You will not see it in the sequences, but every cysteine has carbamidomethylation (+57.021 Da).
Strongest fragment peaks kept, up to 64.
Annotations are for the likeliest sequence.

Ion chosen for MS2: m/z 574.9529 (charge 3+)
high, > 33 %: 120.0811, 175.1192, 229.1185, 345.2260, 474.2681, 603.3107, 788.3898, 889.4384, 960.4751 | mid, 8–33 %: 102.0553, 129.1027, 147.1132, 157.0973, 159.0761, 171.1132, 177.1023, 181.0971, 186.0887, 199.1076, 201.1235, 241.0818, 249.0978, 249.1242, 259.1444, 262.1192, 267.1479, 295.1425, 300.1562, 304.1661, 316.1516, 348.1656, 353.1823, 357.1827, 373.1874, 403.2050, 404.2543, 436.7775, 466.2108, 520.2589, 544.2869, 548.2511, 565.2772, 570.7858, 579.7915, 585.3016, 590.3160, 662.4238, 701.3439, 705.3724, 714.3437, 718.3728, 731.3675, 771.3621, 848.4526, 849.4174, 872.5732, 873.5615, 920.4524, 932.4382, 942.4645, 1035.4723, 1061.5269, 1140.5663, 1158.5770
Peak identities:
imm(E): 102.0553
imm(F): 120.0811
a2: 129.1027
b2: 157.0973
TG internal: 159.0761
GL internal: 171.1132
y1: 175.1192
PT-H2O internal: 181.0971
GQ internal: 186.0887
PT internal: 199.1076
FN internal: 262.1192
FF-CO internal: 267.1479
FF internal: 295.1425
EGL internal: 300.1562
b3: 304.1661
y3: 345.2260
y6-H2O^2: 357.1827
GFFN internal: 466.2108
y4: 474.2681
b5-NH3: 548.2511
b5: 565.2772
y11-H2O^2: 570.7858
y11^2: 579.7915
y5-H2O: 585.3016
y5: 603.3107
y13-H2O^2: 701.3439
y6-NH3: 714.3437
y6: 731.3675
y7-NH3: 771.3621
y7: 788.3898
y8: 889.4384
y9-H2O: 942.4645
y9: 960.4751
y10: 1061.5269
y11-H2O: 1140.5663
y11: 1158.5770
Best match: VGFFNPTATGQEEGLR
Match confidence: very high, 99%
Modified residues: none; Formula: C76H115N21O25; Mass error: -0.2 ppm; Explained intensity: 70%; Cleavages seen: 12 of 15; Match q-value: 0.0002; From protein: Small ribosomal subunit protein bS16 (rpsP, Q9KUG0); Residues: 36-51; Taxon: Vibrio cholerae; Precursor neutral mass: 1721.837 Da; Order not shown by the fragments: V1-G2, F4-N5, G14-L15

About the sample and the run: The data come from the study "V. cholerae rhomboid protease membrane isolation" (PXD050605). Sample organism: Vibrio cholerae O1 biovar El Tor str. N16961. The sample: strain: N16961; material: membrane fraction; fraction: gel band 10. The protease here was trypsin. Data were collected on Orbitrap Fusion Lumos.